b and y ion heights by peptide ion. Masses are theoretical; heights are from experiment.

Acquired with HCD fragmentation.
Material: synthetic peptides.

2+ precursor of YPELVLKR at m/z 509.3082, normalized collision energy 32
175.119|87 "y1"
258.187|3 "y4++"
261.123|73 "b2"
303.214|24 "y2"
314.729|15 "y5++"
379.250|27 "y6++"
390.166|53 "b3"
416.298|86 "y3"
427.777|999 "y7++"
503.250|22 "b4"
515.366|157 "y4"
602.318|9 "b5"
628.450|228 "y5"
757.493|291 "y6"
843.497|2 "b7"
854.546|142 "y7"

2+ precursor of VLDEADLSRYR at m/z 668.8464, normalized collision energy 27
175.119|236 "y1"
213.160|122 "b2"
328.187|82 "b3"
338.182|67 "y2"
347.703|418 "y5++"
405.217|25 "y6++"
440.735|259 "y7++"
457.229|52 "b4"
494.283|20 "y3"
505.257|999 "y8++"
528.266|27 "b5"
562.770|151 "y9++"
581.315|40 "y4"
619.312|134 "y10++"
643.293|160 "b6"
694.399|245 "y5"
809.426|48 "y6"
880.464|44 "y7"
999.511|60 "b9"
1124.533|57 "y9"
1162.574|76 "b10"

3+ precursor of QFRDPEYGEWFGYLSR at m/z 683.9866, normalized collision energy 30
175.119|86 "y1"
262.151|54 "y2"
371.698|22 "y6++"
375.235|79 "y3"
497.225|61 "b8++"
529.259|24 "y8++"
538.298|175 "y4"
547.262|70 "b4"
561.746|91 "b9++"
595.320|999 "y5"
654.786|90 "b10++"
742.388|805 "y6"
752.349|28 "y12++"
773.358|271 "b6"
928.468|333 "y7"
936.421|92 "b7"
993.442|122 "b8"
1057.510|77 "y8"
1114.532|168 "y9"
1122.485|495 "b9"
1308.564|65 "b10"

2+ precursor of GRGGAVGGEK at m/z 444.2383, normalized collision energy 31
147.113|539 "y1"
276.155|390 "y2"
328.173|299 "b4"
333.177|26 "y3"
399.210|105 "b5"
489.267|342 "y5"
560.304|999 "y6"
612.321|199 "b8"
741.364|31 "b9"

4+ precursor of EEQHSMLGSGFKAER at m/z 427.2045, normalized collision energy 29
175.119|305 "y1"
252.150|69 "y4++"
304.162|55 "y2"
325.685|72 "y5++"
354.195|233 "y6++"
375.199|458 "y3"
397.711|280 "y7++"
426.222|999 "y8++"
440.556|67 "y12+++"
482.764|445 "y9++"
503.294|374 "y4"
548.284|80 "y10++"
591.800|100 "y11++"
650.362|92 "y5"
707.383|145 "y6"
794.416|61 "y7"
851.437|157 "y8"
964.521|41 "y9"

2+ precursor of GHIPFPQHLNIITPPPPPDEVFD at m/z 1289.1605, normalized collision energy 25
195.088|21 "b2"
308.172|45 "b3"
552.293|19 "b5"
818.357|120 "y7"
831.959|15 "b15++"
880.486|17 "b16++"
915.409|220 "y8"
929.012|20 "b17++"
977.539|15 "b18++"
1012.462|127 "y9"
1035.052|21 "b19++"
1099.573|74 "b20++"
1109.515|999 "y10"
1135.578|75 "y20++"
1141.590|21 "b10"
1149.108|161 "b21++"
1192.120|24 "y21++"
1210.563|131 "y11"
1222.642|96 "b22++"
1254.674|50 "b11"
1367.758|108 "b12"
1468.806|523 "b13"
1662.911|45 "b15"
1759.964|22 "b16"

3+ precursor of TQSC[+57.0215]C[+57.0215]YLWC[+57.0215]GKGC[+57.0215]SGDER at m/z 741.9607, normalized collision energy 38
175.119|381 "y1"
230.114|426 "b2"
304.162|999 "y2"
317.146|61 "b3"
476.210|23 "y4"
563.224|232 "y10++"
656.264|118 "y11++"
712.806|65 "y12++"
723.273|84 "y6"
780.294|478 "y7"
794.338|58 "y13++"
908.389|105 "y8"
965.411|356 "y9"
997.884|24 "y16++"
1125.441|369 "y10"
1311.521|255 "y11"
1424.604|66 "y12"

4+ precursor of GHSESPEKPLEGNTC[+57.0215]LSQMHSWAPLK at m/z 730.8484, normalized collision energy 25
147.113|176 "y1"
195.088|572 "b2"
206.085|58 "b4++"
282.120|103 "b3"
357.250|204 "y3"
411.162|45 "b4"
428.287|49 "y4"
475.222|59 "b9++"
498.194|180 "b5"
520.255|59 "y13+++"
531.764|79 "b10++"
579.602|179 "b16+++"
592.798|71 "y10++"
596.286|71 "b11++"
657.985|46 "y17+++"
690.336|526 "y18+++"
701.398|46 "y6"
724.290|163 "b7"
729.355|49 "y12++"
732.342|61 "b14++"
733.035|91 "y19+++"
769.676|41 "b21+++"
779.879|92 "y13++"
808.400|117 "y21+++"
812.357|73 "b15++"
837.410|305 "y22+++"
852.385|168 "b8"
865.411|250 "y15++"
868.899|947 "b16++"
880.425|146 "y23+++"
909.435|999 "y24+++"
912.415|53 "b17++"
929.932|142 "y16++"
986.474|134 "y17++"
1035.001|253 "y18++"